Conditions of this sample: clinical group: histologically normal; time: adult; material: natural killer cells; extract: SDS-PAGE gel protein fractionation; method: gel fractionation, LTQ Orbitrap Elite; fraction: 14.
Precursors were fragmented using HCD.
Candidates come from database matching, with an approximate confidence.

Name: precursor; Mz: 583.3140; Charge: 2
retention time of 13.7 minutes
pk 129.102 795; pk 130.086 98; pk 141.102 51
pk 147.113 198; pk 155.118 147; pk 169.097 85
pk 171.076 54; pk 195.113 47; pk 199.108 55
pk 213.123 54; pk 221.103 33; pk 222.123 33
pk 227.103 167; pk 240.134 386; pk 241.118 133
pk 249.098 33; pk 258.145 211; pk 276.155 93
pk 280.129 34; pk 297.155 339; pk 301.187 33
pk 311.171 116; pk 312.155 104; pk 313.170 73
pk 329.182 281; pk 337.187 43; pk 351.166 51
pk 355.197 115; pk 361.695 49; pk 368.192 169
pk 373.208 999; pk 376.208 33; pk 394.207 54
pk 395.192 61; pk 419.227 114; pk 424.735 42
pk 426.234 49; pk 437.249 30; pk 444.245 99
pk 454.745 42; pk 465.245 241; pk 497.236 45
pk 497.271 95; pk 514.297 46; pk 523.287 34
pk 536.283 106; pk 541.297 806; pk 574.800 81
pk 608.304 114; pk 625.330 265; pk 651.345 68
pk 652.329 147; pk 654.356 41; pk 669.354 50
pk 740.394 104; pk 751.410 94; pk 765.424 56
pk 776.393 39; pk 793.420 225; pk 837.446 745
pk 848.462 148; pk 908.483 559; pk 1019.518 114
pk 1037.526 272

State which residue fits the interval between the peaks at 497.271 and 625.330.
That is a gap of 128.059, so it matches glutamine (Q) (residue mass 128.059).

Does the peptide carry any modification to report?
Modifications to report: none.

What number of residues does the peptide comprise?
Its length is 11 residues.

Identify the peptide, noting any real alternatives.
#1 KEAPAQPAPEK (prob. 0.99)

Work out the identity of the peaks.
{"147.113": "y1", "276.155": "y2", "373.208": "y3", "444.245": "y4", "541.297": "y5", "669.354": "y6", "740.394": "y7", "837.446": "y8", "419.227": "y8^2+", "908.483": "y9", "454.745": "y9^2+", "1037.526": "y10", "258.145": "b2", "329.182": "b3", "426.234": "b4", "497.271": "b5", "625.330": "b6", "313.170": "b6^2+", "361.695": "b7^2+", "793.420": "b8", "1019.518": "b10", "129.102": "y1-H2O", "130.086": "y1-NH3", "355.197": "y3-H2O", "523.287": "y5-H2O", "651.345": "y6-H2O", "652.329": "y6-NH3", "240.134": "b2-H2O", "241.118": "b2-NH3", "311.171": "b3-H2O", "312.155": "b3-NH3", "608.304": "b6-NH3", "776.393": "b8-NH3", "301.187": "a3", "765.424": "a8", "574.800": "p-NH3^2+", "141.102": "int(AP-CO)", "169.097": "int(AP)", "199.108": "int(PE-CO)", "227.103": "int(PE)", "297.155": "int(PAQ)", "368.192": "int(APAQ)", "394.207": "int(PAQP)", "395.192": "int(PAPE)", "465.245": "int(PAQPA)"}

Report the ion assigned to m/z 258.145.
m/z 258.145: b2, the first 2 residues (KE), charge 1+.

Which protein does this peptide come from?
Splicing factor 3A subunit 2 (SF3A2, Q15428), residues 91 to 101.

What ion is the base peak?
The peak at m/z 373.208 comes from y3, that is, the last 3 residues (PEK), charge 1+.